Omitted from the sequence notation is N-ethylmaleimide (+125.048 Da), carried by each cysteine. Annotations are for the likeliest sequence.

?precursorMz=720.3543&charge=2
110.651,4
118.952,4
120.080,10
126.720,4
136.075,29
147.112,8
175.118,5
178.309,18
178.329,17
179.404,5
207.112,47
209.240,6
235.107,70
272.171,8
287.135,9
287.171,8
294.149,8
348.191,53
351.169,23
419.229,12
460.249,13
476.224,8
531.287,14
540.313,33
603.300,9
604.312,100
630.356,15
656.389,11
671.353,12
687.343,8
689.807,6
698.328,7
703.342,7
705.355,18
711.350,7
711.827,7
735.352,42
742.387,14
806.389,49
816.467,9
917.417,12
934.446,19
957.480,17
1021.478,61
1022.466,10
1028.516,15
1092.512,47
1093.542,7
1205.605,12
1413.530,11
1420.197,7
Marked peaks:
* 147.112 = y1
* 294.149 = y2
* 351.169 = y3
* 604.312 = y6
* 735.352 = y7
* 806.389 = y8
* 934.446 = y9
* 1021.478 = y10
* 1092.512 = y11
* 1205.605 = y12
* 603.300 = y12(2+)
* 235.107 = b2
* 348.191 = b3
* 419.229 = b4
* 705.355 = b7
* 287.171 = y3-64
* 540.313 = y6-64
* 671.353 = y7-64
* 742.387 = y8-64
* 917.417 = y9-17
* 957.480 = y10-64
* 1028.516 = y11-64
* 687.343 = b7-18
* 207.112 = a2
* 711.350 = precursor-18(2+)
* 287.135 = internal ASQ
* 136.075 = immonium Y
Suggested sequence: AYLASQAMPGVGM[Oxidation]K
Conf.: 99%
Modifications: oxidation on M13 | Formula: C62H102N16O19S2 | Theoretical neutral mass: 1438.6949 Da | Termini: one end was not made by the enzyme

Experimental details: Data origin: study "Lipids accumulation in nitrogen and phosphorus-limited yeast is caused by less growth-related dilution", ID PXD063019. Organisms in this study: Yarrowia lipolytica and Rhodotorula toruloides. Recorded for this sample: strain: IFO0880; material: cells; method: label-free data-dependent acquisition, Orbitrap Fusion Lumos. Protease: trypsin. MS/MS fragmentation: HCD.